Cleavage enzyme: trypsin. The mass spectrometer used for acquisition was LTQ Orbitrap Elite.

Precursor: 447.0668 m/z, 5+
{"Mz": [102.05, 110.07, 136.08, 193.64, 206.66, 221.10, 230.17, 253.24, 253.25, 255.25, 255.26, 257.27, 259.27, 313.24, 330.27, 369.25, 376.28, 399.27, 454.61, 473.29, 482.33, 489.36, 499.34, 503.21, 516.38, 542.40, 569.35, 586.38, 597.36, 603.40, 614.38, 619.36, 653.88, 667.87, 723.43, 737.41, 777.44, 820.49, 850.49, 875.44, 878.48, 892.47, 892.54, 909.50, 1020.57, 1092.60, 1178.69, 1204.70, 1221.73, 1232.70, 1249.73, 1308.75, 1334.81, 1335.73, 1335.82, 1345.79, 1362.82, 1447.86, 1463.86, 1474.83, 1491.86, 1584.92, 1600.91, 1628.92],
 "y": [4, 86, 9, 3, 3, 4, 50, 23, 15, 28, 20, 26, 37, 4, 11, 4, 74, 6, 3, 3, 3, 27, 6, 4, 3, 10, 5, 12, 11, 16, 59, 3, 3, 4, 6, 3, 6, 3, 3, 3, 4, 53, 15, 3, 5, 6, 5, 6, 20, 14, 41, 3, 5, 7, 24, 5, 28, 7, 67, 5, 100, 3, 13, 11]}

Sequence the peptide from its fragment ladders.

The precursor at m/z 447.0668, charge 5+, has a neutral mass of 2230.298 Da.

y ladder, starting at 19.018 for water plus a proton, read from the C-terminus:
y1 376.28: +357.26 = K(+229.16)
y2 489.36: +113.08 = L/I
y3 603.40: +114.04 = N
Last y ion to whole peptide (MH+): 1627.90 = an unassigned stretch

b ladder as read from the N-terminus, with a proton (1.007) as the base:
b? 614.38: +613.37 = an unassigned stretch
b? 777.44: +163.06 = Y
b? 892.47: +115.03 = D
b? 1249.73: +357.26 = K(+229.16)
b? 1362.82: +113.09 = L/I
b? 1491.86: +129.04 = E
b? 1628.92: +137.06 = H
Interval from the last b ion to the full peptide (MH+ less H2O): 584.37 = an unassigned stretch

That gives [gap 613.37]YDK[TMT6plex]LEHNLK[TMT6plex]; these steps do not settle the rest. L is written for L/I.

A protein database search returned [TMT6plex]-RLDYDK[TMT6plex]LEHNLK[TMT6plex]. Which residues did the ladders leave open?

613.37 Da is [TMT6plex]-RLD, whose residues add up to 613.375.
Peptide mass: 2230.304 Da (calculated).

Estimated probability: 99%
Ions assigned: E immonium (102.05), H immonium (110.07), Y immonium (136.08), b1(2+) (193.64), cleaved tag (230.17), y1 (376.28), int(DK[TMT6plex]) (473.29), b2-17 (482.33), y2 (489.36), int(DK[TMT6plex]L) (586.38), b3-17 (597.36), y3 (603.40), b3 (614.38), y4-17 (723.43), b4 (777.44), b5-17 (875.44), b5 (892.47), a6 (1221.73), b6-17 (1232.70), b6 (1249.73), a7 (1334.81), b7-17 (1345.79), b7 (1362.82), a8 (1463.86), b8-17 (1474.83), b8 (1491.86), y9-17 (1600.91), b9 (1628.92)